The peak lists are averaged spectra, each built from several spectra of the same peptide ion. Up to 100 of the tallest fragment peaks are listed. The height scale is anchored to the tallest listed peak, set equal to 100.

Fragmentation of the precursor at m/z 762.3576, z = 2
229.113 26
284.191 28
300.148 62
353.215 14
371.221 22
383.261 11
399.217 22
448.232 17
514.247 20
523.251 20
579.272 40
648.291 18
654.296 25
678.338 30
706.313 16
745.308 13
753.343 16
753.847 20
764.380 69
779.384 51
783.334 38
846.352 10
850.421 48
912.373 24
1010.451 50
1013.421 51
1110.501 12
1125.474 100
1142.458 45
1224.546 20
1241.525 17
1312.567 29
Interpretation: IDAVDC[+57.0215]ATVMETAK
Probability: 99%
Formula: C62H106N16O24S2 | Calculated mass: 1522.7007 Da | Share of listed intensity explained: 59% | Bond coverage: 9 of 13 | Order not fixed by the main ion series: I1-D2, E11-K14
Explained peaks: 229.113: b2, 300.148: b3, 371.221: a4, 399.217: b4, 448.232: y4, 514.247: b5, 579.272: y5, 648.291: y12(2+), 678.338: y6, 745.308: b7, 753.343: prec-18(2+), 753.847: prec-18(2+) iso1, 779.384: y7, 846.352: b8, 850.421: y8, 1010.451: y9, 1125.474: y10, 1224.546: y11

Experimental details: Organism of origin: Zea mays. Fragmentation was carried out by CID.